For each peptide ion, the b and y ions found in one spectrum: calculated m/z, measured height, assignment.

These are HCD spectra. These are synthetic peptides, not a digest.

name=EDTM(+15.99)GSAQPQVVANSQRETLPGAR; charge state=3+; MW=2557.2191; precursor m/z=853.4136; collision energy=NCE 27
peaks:
  (346.124 : 4) "b3"
  (557.802 : 3) "y10++"
  (614.823 : 3) "y11++"
  (650.342 : 8) "y12++"
  (699.876 : 12) "y13++"
  (708.250 : 3) "b7"
  (749.410 : 3) "y14++"
  (813.440 : 5) "y15++"
  (836.309 : 5) "b8"
  (861.966 : 100) "y16++"
  (925.995 : 15) "y17++"
  (961.514 : 24) "y18++"
  (1005.030 : 8) "y19++"
  (1033.541 : 32) "y20++"
  (1107.058 : 4) "y21++"
$$$$

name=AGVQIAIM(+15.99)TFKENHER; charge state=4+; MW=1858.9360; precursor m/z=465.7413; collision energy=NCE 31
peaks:
  (129.066 : 19) "b2"
  (175.119 : 25) "y1"
  (228.134 : 35) "b3"
  (278.135 : 4) "y4++"
  (304.162 : 12) "y2"
  (342.657 : 2) "y5++"
  (356.193 : 13) "b4"
  (403.189 : 6) "y9+++"
  (406.704 : 12) "y6++"
  (440.884 : 14) "y10+++"
  (441.220 : 21) "y3"
  (464.563 : 18) "y11+++"
  (469.277 : 7) "b5"
  (480.238 : 16) "y7++"
  (502.257 : 7) "y12+++"
  (530.762 : 49) "y8++"
  (540.314 : 6) "b6"
  (555.263 : 19) "y4"
  (588.826 : 2) "b11++"
  (604.280 : 100) "y9++"
  (660.822 : 42) "y10++"
  (684.306 : 32) "y5"
  (696.340 : 81) "y11++"
  (752.882 : 20) "y12++"
  (812.401 : 23) "y6"
  (816.912 : 7) "y13++"
  (959.469 : 13) "y7"
  (1060.517 : 10) "y8"
  (1207.552 : 3) "y9"
$$$$

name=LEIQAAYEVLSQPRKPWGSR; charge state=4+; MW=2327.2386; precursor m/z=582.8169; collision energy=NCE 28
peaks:
  (175.119 : 4) "y1"
  (243.134 : 100) "b2"
  (356.218 : 16) "b3"
  (400.220 : 3) "y10+++"
  (437.914 : 4) "y11+++"
  (470.937 : 7) "y12+++"
  (484.277 : 7) "b4"
  (492.280 : 20) "y8++"
  (513.951 : 7) "y13+++"
  (556.310 : 13) "y9++"
  (568.306 : 36) "y14+++"
  (591.985 : 26) "y15+++"
  (599.826 : 56) "y10++"
  (615.664 : 49) "y16+++"
  (626.351 : 21) "b6"
  (656.368 : 74) "y11++"
  (658.350 : 39) "y17+++"
  (696.045 : 51) "y18+++"
  (705.902 : 52) "y12++"
  (739.059 : 6) "y19+++"
  (770.423 : 56) "y13++"
  (851.955 : 40) "y14++"
  (887.473 : 31) "y15++"
  (918.457 : 9) "b8"
  (922.992 : 60) "y16++"
  (987.021 : 8) "y17++"
$$$$

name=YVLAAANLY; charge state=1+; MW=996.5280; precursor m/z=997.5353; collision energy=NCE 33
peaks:
  (182.081 : 2) "y1"
  (263.139 : 100) "b2"
  (295.165 : 12) "y2"
  (376.223 : 86) "b3"
  (409.208 : 3) "y3"
  (447.260 : 60) "b4"
  (480.245 : 2) "y4"
  (518.297 : 50) "b5"
  (551.282 : 3) "y5"
  (589.334 : 33) "b6"
  (622.320 : 1) "y6"
  (703.377 : 19) "b7"
  (816.461 : 24) "b8"
$$$$

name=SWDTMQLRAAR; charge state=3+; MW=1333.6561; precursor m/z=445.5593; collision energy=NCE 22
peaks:
  (175.119 : 1) "y1"
  (237.151 : 1) "y4++"
  (274.119 : 13) "b2"
  (293.693 : 1) "y5++"
  (317.193 : 1) "y3"
  (357.722 : 1) "y6++"
  (389.146 : 2) "b3"
  (423.242 : 3) "y7++"
  (473.766 : 14) "y8++"
  (490.193 : 1) "b4"
  (531.280 : 100) "y9++"
  (624.319 : 4) "y10++"
$$$$

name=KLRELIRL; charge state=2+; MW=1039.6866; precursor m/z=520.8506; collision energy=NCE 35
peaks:
  (132.102 : 33) "y1"
  (242.186 : 8) "b2"
  (288.203 : 38) "y2"
  (320.711 : 6) "b5++"
  (377.253 : 13) "b6++"
  (398.287 : 13) "b3"
  (400.261 : 32) "y6++"
  (401.287 : 18) "y3"
  (455.303 : 100) "b7++"
  (456.803 : 26) "y7++"
  (514.371 : 31) "y4"
  (527.330 : 17) "b4"
  (640.414 : 25) "b5"
  (643.414 : 51) "y5"
  (753.498 : 54) "b6"
$$$$

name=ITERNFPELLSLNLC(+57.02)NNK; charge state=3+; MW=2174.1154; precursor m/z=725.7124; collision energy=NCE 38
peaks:
  (147.113 : 9) "y1"
  (215.139 : 6) "b2"
  (261.156 : 13) "y2"
  (375.199 : 18) "y3"
  (381.201 : 3) "b6++"
  (429.727 : 6) "b7++"
  (494.248 : 10) "b8++"
  (500.283 : 7) "b4"
  (535.229 : 33) "y4"
  (550.790 : 4) "b9++"
  (614.326 : 11) "b5"
  (648.313 : 24) "y5"
  (761.394 : 34) "b6"
  (762.356 : 31) "y6"
  (875.440 : 16) "y7"
  (962.472 : 23) "y8"
  (987.489 : 100) "b8"
  (1075.556 : 9) "y9"
  (1100.573 : 30) "b9"
  (1188.641 : 2) "y10"
  (1213.658 : 4) "b10"
  (1300.690 : 4) "b11"
$$$$

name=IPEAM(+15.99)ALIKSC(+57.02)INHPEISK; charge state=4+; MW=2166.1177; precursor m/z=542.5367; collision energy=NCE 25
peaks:
  (147.113 : 6) "y1"
  (211.144 : 4) "b2"
  (347.229 : 2) "y3"
  (532.274 : 2) "b14+++"
  (537.296 : 5) "y14+++"
  (573.324 : 8) "y5"
  (592.790 : 6) "y10++"
  (607.639 : 2) "b16+++"
  (609.987 : 7) "y16+++"
  (615.815 : 2) "b11++"
  (629.296 : 6) "b6"
  (645.334 : 4) "b17+++"
  (653.001 : 18) "y17+++"
  (656.838 : 4) "y11++"
  (685.352 : 100) "y18+++"
  (710.383 : 2) "y6"
  (713.380 : 6) "y12++"
  (729.378 : 2) "b13++"
  (742.380 : 3) "b7"
  (797.908 : 2) "b14++"
  (805.440 : 3) "y14++"
  (910.955 : 2) "b16++"
  (914.476 : 5) "y16++"
  (937.510 : 2) "y8"
$$$$

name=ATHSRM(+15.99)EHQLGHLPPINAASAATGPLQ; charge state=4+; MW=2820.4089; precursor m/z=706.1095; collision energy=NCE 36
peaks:
  (147.076 : 100) "y1"
  (173.092 : 11) "b2"
  (260.160 : 14) "y2"
  (357.213 : 27) "y3"
  (414.235 : 10) "y4"
  (467.886 : 5) "b12+++"
  (483.714 : 9) "b8++"
  (505.581 : 15) "b13+++"
  (515.282 : 5) "y5"
  (537.932 : 23) "b14+++"
  (547.743 : 12) "b9++"
  (604.285 : 13) "b10++"
  (607.977 : 16) "b16+++"
  (632.796 : 11) "b11++"
  (645.992 : 92) "b17+++"
  (669.671 : 85) "b18+++"
  (693.350 : 15) "b19+++"
  (701.326 : 68) "b12++"
  (722.360 : 9) "b20+++"
  (744.389 : 20) "y8"
  (757.868 : 88) "b13++"
  (806.394 : 11) "b14++"
  (854.920 : 6) "b15++"
  (911.462 : 23) "b16++"
  (968.484 : 29) "b17++"
  (1004.003 : 12) "b18++"
  (1039.521 : 10) "b19++"
  (1118.556 : 4) "b21++"
  (1264.585 : 6) "b11"
  (1514.728 : 19) "b13"
$$$$